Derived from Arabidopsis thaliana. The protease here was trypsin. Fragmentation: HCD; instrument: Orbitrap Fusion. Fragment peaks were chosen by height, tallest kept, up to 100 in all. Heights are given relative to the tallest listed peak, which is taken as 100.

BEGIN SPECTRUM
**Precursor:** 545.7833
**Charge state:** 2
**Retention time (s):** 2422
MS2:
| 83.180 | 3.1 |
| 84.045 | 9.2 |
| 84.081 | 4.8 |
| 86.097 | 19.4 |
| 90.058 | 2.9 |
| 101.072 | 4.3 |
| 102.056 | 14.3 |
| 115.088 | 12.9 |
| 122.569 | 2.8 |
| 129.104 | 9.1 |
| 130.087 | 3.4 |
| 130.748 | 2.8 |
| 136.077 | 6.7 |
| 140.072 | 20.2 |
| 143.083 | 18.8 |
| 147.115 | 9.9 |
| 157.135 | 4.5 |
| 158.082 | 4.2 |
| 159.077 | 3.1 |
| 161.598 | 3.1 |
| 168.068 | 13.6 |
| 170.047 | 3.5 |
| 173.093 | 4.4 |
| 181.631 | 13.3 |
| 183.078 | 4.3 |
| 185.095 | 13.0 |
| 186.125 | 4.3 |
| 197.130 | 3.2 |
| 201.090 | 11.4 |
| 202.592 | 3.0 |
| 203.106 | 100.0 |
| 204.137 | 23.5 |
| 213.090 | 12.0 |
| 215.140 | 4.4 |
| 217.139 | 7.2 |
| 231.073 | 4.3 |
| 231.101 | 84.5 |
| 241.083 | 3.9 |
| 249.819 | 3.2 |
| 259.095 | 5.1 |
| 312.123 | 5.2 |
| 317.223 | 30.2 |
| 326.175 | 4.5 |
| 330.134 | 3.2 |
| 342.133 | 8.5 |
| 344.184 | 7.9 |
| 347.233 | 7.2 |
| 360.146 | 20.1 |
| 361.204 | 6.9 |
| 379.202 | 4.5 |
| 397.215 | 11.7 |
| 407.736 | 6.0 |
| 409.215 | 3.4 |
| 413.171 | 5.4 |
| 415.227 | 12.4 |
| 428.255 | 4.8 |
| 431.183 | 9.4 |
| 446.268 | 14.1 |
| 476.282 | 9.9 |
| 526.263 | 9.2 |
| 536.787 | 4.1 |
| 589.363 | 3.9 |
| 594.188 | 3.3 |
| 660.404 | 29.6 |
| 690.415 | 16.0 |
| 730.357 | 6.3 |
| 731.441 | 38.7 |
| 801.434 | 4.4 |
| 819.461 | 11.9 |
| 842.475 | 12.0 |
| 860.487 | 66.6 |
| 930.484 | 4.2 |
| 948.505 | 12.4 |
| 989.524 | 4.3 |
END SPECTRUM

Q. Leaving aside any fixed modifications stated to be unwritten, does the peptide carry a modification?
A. Negative.

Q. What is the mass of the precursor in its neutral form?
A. 1089.552 Da = 2 × (m/z − 1.00728).

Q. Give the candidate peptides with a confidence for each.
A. TEEAITELGK (99%)

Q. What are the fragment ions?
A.
mz,ion
84.045,Imm-E-H2O
84.081,Imm-K-NH3
86.097,Imm-L/I
102.056,Imm-E
129.104,y1-H2O
130.087,y1-NH3
147.115,y1
173.093,int(EA-CO)
183.078,int(EA-H2O)
186.125,y2-H2O
201.090,int(EA)
203.106,a2
204.137,y2
213.090,b2-H2O
231.101,b2
259.095,int(EE)
312.123,int(EEA-H2O)
317.223,y3
326.175,int(ITE-H2O)
330.134,int(EEA)
342.133,b3-H2O
344.184,int(ITE)
360.146,b3
413.171,b4-H2O
415.227,int(EAIT)
428.255,y4-H2O
431.183,b4
446.268,y4
526.263,b5-H2O
536.787,prec-H2O^2
660.404,y6
731.441,y7
842.475,y8-H2O
860.487,y8
989.524,y9